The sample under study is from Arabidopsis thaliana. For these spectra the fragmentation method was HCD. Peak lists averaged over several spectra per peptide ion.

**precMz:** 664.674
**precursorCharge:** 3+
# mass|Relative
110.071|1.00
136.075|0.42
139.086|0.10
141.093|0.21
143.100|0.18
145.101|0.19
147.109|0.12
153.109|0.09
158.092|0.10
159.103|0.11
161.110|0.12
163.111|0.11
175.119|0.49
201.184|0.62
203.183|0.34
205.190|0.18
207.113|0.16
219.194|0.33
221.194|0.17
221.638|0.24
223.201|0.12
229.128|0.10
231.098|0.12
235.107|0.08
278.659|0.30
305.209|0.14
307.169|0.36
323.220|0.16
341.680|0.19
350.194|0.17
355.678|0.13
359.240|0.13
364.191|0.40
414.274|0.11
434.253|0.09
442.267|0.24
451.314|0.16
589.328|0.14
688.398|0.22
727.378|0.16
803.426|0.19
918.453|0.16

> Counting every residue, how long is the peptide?
15 residues long.

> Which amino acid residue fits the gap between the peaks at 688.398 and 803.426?
Taking the difference yields 115.028, in agreement with aspartate (D), residue mass 115.027.

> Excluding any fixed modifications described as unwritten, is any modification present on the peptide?
Affirmative: an iTRAQ 8-plex tag on the N-terminus.

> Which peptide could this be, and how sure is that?
(+304.21)-HNGNISFDDVTEIAR
How sure: very strong

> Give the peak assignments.
- immonium H, 110.071
- y1-17, 158.092
- y1, 175.119
- internal SF-28, 207.113
- b1^2+, 221.638
- y2-17, 229.128
- internal TE, 231.098
- internal SF, 235.107
- b2^2+, 278.659
- whole tag, 305.209
- b3^2+, 307.169
- b4-17^2+, 355.678
- y3, 359.240
- b4^2+, 364.191
- a1, 414.274
- b1, 442.267
- y5, 589.328
- y6, 688.398
- b4, 727.378
- y7, 803.426
- y8, 918.453

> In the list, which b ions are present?
b1, b2, b3 and b4.

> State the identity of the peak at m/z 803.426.
mz=803.426; ion=y7; description=the last 7 residues (DVTEIAR), charge 1+

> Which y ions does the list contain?
y1, y3, y5, y6, y7 and y8.